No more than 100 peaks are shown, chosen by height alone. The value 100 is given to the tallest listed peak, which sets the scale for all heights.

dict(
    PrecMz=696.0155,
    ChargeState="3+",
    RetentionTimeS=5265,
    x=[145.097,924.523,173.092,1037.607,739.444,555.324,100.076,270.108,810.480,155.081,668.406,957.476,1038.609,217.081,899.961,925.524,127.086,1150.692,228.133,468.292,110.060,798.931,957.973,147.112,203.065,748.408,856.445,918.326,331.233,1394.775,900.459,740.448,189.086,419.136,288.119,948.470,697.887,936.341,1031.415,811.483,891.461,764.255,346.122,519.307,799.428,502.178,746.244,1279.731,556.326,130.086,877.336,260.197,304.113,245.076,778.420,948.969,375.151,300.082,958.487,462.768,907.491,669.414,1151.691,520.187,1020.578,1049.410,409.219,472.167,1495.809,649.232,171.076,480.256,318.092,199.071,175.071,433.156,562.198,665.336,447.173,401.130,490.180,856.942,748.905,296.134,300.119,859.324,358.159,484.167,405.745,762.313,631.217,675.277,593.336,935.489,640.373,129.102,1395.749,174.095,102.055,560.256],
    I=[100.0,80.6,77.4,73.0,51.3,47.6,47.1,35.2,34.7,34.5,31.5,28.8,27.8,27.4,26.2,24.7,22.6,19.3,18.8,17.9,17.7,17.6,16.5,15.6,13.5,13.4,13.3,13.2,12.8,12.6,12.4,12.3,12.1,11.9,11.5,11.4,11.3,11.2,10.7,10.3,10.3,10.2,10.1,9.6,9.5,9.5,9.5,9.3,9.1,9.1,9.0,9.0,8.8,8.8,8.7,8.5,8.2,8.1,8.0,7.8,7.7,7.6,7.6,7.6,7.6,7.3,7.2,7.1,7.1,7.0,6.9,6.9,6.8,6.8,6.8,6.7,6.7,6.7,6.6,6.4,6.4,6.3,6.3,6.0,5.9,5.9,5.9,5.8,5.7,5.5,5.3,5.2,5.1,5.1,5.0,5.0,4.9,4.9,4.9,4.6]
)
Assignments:
- 102.06: E immonium
- 129.10: y1-H2O+
- 130.09: y1-NH3+
- 145.10: a2+
- 147.11: y1+
- 155.08: b2-H2O+
- 173.09: b2+
- 174.10: b2+ M+1
- 175.07: int. DS-CO
- 189.09: int. TD-CO
- 199.07: int. TD-H2O
- 203.07: int. DS
- 217.08: int. TD
- 228.13: int. LN
- 245.08: int. DE
- 260.20: y2+
- 270.11: b3-H2O+
- 288.12: b3+
- 296.13: int. SHA
- 300.08: int. DSD-H2O
- 304.11: int. TDS
- 318.09: int. DSD
- 331.23: y3+
- 346.12: int. TDE
- 358.16: int. DEI
- 375.15: b4+
- 405.75: y8++
- 409.22: int. AISH
- 433.16: int. DTTD
- 447.17: int. TTDE
- 462.77: y9++
- 468.29: y4+
- 472.17: b5-H2O+
- 490.18: b5+
- 519.31: y10++
- 555.32: y5+
- 556.33: y5+ M+1
- 640.37: y12++
- 668.41: y6+
- 669.41: y6+ M+1
- 697.89: y13++
- 739.44: y7+
- 740.45: y7+ M+1
- 748.41: y14++
- 748.91: y14++ M+1
- 798.93: y15++
- 799.43: y15++ M+1
- 810.48: y8+
- 811.48: y8+ M+1
- 856.45: y16++
- 856.94: y16++ M+1
- 899.96: y17++
- 900.46: y17++ M+1
- 907.49: y9-NH3+
- 918.33: b9-H2O+
- 924.52: y9+
- 925.52: y9+ M+1
- 936.34: b9+
- 948.47: y18-H2O++
- 948.97: y18-H2O++ M+1
- 957.48: y18++
- 957.97: y18++ M+1
- 1020.58: y10-NH3+
- 1031.42: b10-H2O+
- 1037.61: y10+
- 1038.61: y10+ M+1
- 1150.69: y11+
- 1151.69: y11+ M+1
- 1279.73: y12+
- 1495.81: y14+
Leading candidate: ATDSDTTDEILNAAISHALK (confidence 99%)
Precursor error: +1.0 ppm
Bond coverage: 18 of 19
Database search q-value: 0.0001
From protein: Pyruvate kinase (AXG93_4080s1050, A0A176VWU9)
Position in protein: 593-612
Species: Marchantia polymorpha
Neutral mass: 2085.025 Da
Residues whose order the peaks leave open: A1-T2

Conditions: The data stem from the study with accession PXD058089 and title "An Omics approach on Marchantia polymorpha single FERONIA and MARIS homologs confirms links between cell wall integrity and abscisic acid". The material is from Marchantia polymorpha. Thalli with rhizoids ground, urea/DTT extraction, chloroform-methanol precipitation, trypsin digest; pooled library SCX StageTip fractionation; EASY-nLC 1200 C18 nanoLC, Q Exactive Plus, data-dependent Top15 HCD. Conditions of this sample: run type: fraction series; material: thallus with rhizoids; pooled conditions: Tak-1, Tak-2, Mpfer-1, Mpmri-1; extract: strong cation exchange fractionation; fraction: SCX fraction 7. Protease for the digest: trypsin. The instrument was Q Exactive Plus, and the fragmentation method was HCD.